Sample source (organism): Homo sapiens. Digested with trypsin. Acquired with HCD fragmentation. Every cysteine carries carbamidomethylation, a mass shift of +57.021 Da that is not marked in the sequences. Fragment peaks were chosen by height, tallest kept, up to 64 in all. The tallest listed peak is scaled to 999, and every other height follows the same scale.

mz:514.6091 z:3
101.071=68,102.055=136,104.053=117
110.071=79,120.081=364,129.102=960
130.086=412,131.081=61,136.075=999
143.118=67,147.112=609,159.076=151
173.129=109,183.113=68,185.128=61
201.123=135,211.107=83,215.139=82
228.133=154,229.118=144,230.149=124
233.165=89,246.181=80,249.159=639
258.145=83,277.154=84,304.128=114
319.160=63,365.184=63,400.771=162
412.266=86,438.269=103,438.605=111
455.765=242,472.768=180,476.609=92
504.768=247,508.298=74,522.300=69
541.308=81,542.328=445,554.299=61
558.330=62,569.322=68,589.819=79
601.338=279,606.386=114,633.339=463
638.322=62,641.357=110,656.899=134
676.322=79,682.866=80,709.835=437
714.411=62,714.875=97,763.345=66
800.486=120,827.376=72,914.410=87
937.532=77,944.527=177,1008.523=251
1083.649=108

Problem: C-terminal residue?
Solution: K, lysine.

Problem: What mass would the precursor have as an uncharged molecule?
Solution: Evaluating 3 × (m/z − 1.00728) gives 1540.805 Da.

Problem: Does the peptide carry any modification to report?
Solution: Yes, the peptide has oxidation on M11.

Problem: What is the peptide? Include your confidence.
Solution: LYSAVPGRSFM[+15.9949]AVK
Conf.: almost certain, 98%
Close rivals: none

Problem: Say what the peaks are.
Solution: 104.053 is imm(M), 120.081 is imm(F), 129.102 is y1-H2O, 130.086 is y1-NH3, 131.081 is int SA-CO, 136.075 is imm(Y), 147.112 is y1, 159.076 is int SA, 246.181 is y2, 249.159 is a2, 258.145 is int SAV, 277.154 is b2, 472.768 is y9-CH4SO^2, 504.768 is y9^2, 522.300 is y10-CH4SO^2, 554.299 is y10^2, 589.819 is y11^2, 601.338 is y12-CH4SO^2, 633.339 is y12^2, 682.866 is y13-CH4SO^2, 714.875 is y13^2, 944.527 is y9-CH4SO, 1008.523 is y9

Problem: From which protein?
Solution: SH3 and multiple ankyrin repeat domains protein 1 (SHANK1, Q9Y566), residues 550 to 563.